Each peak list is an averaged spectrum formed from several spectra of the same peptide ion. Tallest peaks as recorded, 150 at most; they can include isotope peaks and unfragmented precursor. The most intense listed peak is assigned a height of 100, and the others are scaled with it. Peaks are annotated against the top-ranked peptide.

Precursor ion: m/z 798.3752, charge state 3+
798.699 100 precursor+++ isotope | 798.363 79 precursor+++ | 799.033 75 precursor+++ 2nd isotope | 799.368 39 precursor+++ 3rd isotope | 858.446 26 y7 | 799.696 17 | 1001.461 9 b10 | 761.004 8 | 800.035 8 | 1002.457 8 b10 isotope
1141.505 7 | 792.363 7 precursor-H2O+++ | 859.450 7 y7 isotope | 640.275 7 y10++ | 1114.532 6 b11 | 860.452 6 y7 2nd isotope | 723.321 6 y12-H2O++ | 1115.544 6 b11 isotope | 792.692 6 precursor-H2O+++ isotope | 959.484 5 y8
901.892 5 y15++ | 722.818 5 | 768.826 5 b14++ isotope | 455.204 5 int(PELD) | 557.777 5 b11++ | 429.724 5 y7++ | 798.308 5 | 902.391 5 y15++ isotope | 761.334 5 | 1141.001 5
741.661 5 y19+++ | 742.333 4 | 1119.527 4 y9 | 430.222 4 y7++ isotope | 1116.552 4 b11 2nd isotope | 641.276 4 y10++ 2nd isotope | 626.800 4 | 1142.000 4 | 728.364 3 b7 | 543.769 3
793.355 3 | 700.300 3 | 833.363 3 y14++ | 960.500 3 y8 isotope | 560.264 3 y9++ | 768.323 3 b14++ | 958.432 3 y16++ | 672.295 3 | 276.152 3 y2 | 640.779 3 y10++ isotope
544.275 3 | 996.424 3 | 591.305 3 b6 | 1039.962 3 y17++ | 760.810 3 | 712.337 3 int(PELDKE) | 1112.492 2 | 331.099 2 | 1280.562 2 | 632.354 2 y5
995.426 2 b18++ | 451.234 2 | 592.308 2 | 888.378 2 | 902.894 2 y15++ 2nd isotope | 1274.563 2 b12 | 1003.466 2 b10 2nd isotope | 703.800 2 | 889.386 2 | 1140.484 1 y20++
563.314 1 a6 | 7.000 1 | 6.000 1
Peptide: IGGSYLHSDAIC[+57.0215]C[+57.0215]TPELDKEK [firm, 99%]
Mods: carbamidomethylation on C12 and carbamidomethylation on C13 | Formula: C101H161N27O36S2 | Calculated mass: 2392.1039 Da | Bond coverage: 14 of 20 | Residues whose order the peaks leave open: G3-S4, S8-A10, P15-E16, L17-D18, E20-K21

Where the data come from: The analysed material came from Zea mays. The technique used to fragment the peptides was CID.